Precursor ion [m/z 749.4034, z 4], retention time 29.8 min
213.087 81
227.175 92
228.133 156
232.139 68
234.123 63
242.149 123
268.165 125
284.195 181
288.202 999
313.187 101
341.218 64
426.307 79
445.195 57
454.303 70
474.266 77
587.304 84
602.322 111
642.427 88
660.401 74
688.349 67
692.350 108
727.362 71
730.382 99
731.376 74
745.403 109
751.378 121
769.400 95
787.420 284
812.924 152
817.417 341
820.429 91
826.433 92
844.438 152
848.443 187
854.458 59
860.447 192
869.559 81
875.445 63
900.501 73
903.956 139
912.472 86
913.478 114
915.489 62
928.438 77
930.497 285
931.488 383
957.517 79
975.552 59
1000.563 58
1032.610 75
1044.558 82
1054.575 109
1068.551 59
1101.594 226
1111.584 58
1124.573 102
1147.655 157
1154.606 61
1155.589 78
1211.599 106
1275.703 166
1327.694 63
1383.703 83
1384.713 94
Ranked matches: {"LSKEETVLATVQALQTASH(cam)LSQQADLR": "75%"}
Precursor neutral mass: 2993.584 Da
Explained peaks: VQ internal = 228.133; LQ internal = 242.149; VLA internal = 284.195; y2+ = 288.202; QAL internal = 313.187; y4+ = 474.266; b5+ = 587.304; y5+ = 602.322; b6+ = 688.349; y12++ = 692.350; y6+ = 730.382; b7-H2O+ = 769.400; b7+ = 787.420; y14++ = 812.924; y7+ = 817.417; y15++ = 848.443; b8+ = 900.501; y16-NH3++ = 903.956; y16++ = 912.472; y8-NH3+ = 913.478; y8+ = 930.497; b10-H2O+ = 1054.575; y9+ = 1124.573; y10+ = 1211.599; y12+ = 1383.703; y12+ isotope = 1384.713

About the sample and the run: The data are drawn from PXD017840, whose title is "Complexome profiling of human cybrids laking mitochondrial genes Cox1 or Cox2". Derived from Homo sapiens. Conditions of this sample: run type: fraction series; strain: 143B osteosarcoma-derived cybrid; genotype: lacking mitochondrial MT-CO2 (Cox2); extract: blue-native gel slice, in-gel tryptic digest; fraction: 31. enzyme=trypsin. Mass spectrometer Q Exactive, fragmentation HCD.